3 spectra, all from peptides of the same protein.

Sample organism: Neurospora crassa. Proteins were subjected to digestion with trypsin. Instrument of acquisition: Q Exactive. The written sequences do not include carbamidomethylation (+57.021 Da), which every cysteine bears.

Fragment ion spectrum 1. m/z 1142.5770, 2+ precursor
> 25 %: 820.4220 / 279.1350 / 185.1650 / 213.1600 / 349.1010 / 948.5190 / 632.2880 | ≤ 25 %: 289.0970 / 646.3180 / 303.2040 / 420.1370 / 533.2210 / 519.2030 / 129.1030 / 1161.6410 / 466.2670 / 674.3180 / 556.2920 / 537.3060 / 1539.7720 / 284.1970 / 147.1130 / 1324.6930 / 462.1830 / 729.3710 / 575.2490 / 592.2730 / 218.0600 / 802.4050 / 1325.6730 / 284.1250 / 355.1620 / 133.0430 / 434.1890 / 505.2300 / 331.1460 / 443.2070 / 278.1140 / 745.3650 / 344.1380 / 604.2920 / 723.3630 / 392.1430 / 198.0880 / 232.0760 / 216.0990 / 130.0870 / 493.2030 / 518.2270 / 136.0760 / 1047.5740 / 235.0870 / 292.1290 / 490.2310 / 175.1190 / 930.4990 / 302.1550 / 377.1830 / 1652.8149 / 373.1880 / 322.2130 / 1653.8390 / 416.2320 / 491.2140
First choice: IVACGMISQYNVKPGEAYGVK
Estimated confidence: secure, 99%
Annotated peaks:
y1 147.1130
y3 303.2040
y4 466.2670
y5 537.3060
y7 723.3630
y8 820.4220
y9 948.5190
y10 1047.5740
y11 1161.6410
y12 1324.6930
y14 1539.7720
b2 213.1600
b3 284.1970
b6 632.2880
b7 745.3650
y1-18 129.1030
y1-17 130.0870
y8-18 802.4050
y9-18 930.4990
a2 185.1650
a6 604.2920
SQ-18 internal 198.0880
SQ internal 216.0990
CG internal 218.0600
AC internal 232.0760
YN internal 278.1140
PGE internal 284.1250
ACG internal 289.0970
QY internal 292.1290
GMI internal 302.1550
VAC internal 331.1460
CGM internal 349.1010
PGEA internal 355.1620
YNV internal 377.1830
ACGM internal 420.1370
CGMI internal 462.1830
SQYN internal 493.2030
PGEAY internal 518.2270
PGEAYG internal 575.2490
Imm-C(cam) 133.0430
Imm-Y 136.0760

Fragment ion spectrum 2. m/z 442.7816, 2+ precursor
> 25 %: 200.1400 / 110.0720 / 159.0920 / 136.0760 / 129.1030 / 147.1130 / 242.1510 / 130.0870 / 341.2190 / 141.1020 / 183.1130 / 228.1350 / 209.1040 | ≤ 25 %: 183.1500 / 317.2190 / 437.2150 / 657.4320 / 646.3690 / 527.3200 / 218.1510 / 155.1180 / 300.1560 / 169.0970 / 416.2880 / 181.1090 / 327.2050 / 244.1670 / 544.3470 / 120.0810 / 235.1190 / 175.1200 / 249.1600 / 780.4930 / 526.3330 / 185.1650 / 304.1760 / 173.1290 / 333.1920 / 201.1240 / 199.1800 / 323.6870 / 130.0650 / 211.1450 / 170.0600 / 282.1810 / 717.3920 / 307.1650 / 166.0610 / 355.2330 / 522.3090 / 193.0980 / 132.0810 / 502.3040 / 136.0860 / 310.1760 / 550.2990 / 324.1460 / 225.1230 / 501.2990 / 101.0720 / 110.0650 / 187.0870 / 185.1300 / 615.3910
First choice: NLIQVVAK
Estimated confidence: secure, 99%
Annotated peaks:
y1 147.1130
y2 218.1510
y3 317.2190
y4 416.2880
y5 544.3470
y6 657.4320
b2 228.1350
b3 341.2190
y1-18 129.1030
y1-17 130.0870
y2-17 201.1240
y5-17 527.3200
a2 200.1400
QVV internal 327.2050
LIQ internal 355.2330
Imm-Q 101.0720

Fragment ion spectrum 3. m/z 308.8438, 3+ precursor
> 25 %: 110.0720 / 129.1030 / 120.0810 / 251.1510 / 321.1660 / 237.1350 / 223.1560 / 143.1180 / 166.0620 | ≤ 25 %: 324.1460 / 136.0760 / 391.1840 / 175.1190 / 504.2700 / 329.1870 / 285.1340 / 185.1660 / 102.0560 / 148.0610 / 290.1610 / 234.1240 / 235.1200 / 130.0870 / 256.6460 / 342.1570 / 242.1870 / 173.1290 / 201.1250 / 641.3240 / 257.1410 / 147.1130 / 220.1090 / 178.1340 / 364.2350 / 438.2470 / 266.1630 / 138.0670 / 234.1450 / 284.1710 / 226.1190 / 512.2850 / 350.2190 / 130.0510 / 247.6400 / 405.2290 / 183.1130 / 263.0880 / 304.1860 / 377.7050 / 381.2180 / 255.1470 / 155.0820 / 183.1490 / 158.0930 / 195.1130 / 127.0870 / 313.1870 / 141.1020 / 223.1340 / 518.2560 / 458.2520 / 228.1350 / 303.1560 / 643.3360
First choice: AVLHIKDE
Estimated confidence: secure, 99%
Annotated peaks:
y1 148.0610
y2 263.0880
y3 391.1840
y4 504.2700
y5 641.3240
y5^2 321.1660
y6^2 377.7050
y1-18 130.0510
a2 143.1180
VLH internal 350.2190
LHI internal 364.2350
Imm-E 102.0560
Imm-H 110.0720

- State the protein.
  Dehydrogenase FUB6 (mig-4, Q7S2T5).

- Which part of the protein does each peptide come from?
  IVACGMISQYNVKPGEAYGVK (263-283), NLIQVVAK (284-291), AVLHIKDE (355-362).

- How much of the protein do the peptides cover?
  37 of 362 residues; coverage 10%.